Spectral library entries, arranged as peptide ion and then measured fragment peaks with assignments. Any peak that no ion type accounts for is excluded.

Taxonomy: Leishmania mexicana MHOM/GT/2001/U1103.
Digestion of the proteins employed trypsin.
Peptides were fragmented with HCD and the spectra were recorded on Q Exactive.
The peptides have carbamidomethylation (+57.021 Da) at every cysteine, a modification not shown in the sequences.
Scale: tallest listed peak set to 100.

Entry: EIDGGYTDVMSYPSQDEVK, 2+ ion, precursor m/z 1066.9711
<peaks>
#1 215.139(21) a2
#2 225.123(10) b2-H2O
#3 230.078(13) internal DGG
#4 246.181(7) y2
#5 295.140(10) internal PSQ-H2O
#6 313.151(8) internal PSQ
#7 340.151(8) b3-H2O
#8 357.213(9) y3-H2O
#9 380.146(6) internal YTD
#10 393.141(7) internal DGGY
#11 397.171(8) b4-H2O
#12 428.179(28) internal PSQD
#13 454.193(21) b5-H2O
#14 472.208(6) b5
#15 490.252(16) y4
#16 557.221(32) internal PSQDE
#17 617.255(7) b6-H2O
#18 656.290(14) internal PSQDEV
#19 718.299(6) b7-H2O
#20 785.371(4) y7-NH3
#21 802.394(100) y7
#22 965.453(16) y8
#23 1052.493(24) y9
#24 1183.528(18) y10
#25 1282.593(7) y11
#26 1283.591(8) y11 13C
#27 1397.617(9) y12
</peaks>
ID confidence: almost certain, 99%

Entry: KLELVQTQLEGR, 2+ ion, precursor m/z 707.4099
<peaks>
#1 232.139(14) y2
#2 398.240(29) b7-NH3++
#3 602.325(17) y5
#4 703.374(15) y6
#5 831.433(26) y7
#6 930.496(83) y8
#7 1043.588(25) y9
#8 1172.618(100) y10
#9 1285.703(30) y11
</peaks>
ID confidence: almost certain, 99%

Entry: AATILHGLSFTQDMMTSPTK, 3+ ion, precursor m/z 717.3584
<peaks>
#1 187.144(73) internal TI-CO
#2 195.089(12) internal HG
#3 199.108(22) internal PT
#4 215.139(54) internal TI
#5 226.118(11) b3-H2O
#6 244.093(14) internal QD
#7 244.129(17) b3
#8 247.075(10) internal DM
#9 248.160(22) y2
#10 251.150(12) internal LH
#11 308.171(18) internal LHG
#12 327.203(12) y3-H2O
#13 339.203(13) b4-H2O
#14 345.213(100) y3
#15 357.214(12) b4
#16 432.245(49) y4
#17 533.292(34) y5
#18 607.358(16) b6
#19 664.330(37) y6
#20 777.466(22) b8
#21 795.374(29) y7
#22 846.482(29) b9-H2O
#23 910.400(34) y8
#24 993.555(14) b10-H2O
#25 1021.433(14) y9-NH3
#26 1038.459(12) y9
</peaks>
ID confidence: almost certain, 99%